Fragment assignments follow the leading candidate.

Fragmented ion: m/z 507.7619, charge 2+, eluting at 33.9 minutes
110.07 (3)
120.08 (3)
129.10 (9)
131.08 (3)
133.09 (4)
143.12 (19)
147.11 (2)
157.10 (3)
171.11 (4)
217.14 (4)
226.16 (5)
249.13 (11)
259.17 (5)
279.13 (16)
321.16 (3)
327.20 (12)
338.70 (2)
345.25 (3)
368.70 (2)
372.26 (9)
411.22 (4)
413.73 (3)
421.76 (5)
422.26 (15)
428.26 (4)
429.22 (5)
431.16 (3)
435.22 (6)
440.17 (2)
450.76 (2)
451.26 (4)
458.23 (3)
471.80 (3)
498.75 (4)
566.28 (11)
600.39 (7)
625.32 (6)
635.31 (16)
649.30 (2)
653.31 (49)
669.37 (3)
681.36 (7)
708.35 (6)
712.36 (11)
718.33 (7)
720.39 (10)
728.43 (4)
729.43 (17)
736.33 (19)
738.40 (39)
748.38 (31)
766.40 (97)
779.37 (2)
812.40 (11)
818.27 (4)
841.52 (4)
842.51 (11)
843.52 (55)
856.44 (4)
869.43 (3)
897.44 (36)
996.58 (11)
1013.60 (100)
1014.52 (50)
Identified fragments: 110.07 is immonium H; 131.08 is a2; 249.13 is y2; 429.22 is b4; 498.75 is precursor-H2O++; 566.28 is b5; 625.32 is a6; 635.31 is b6-H2O; 653.31 is b6; 738.40 is a7; 748.38 is b7-H2O; 766.40 is b7; 856.44 is y7; 897.44 is b8; 1014.52 is precursor
Peptide matches:
- SANRHSLMV, probability 0.99
Modifications: none
Precursor error: +1.6 ppm
Matched intensity: 44%
From protein: Transcription factor 4 (TCF4, P15884)
Location: 443-451
Protein's organism: Homo sapiens
Stretches of unproven order: S1-A2, N3-R4

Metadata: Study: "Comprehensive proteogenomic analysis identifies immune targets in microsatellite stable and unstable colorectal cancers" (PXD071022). Organism of origin: Homo sapiens. Experimental condition: material: primary tumor tissue (colon); clinical group: colorectal adenocarcinoma; extract: HLA class I peptides (W6/32 immunoprecipitation). Which protease was used? None; the peptides were measured undigested. Instrument | Orbitrap Ascend.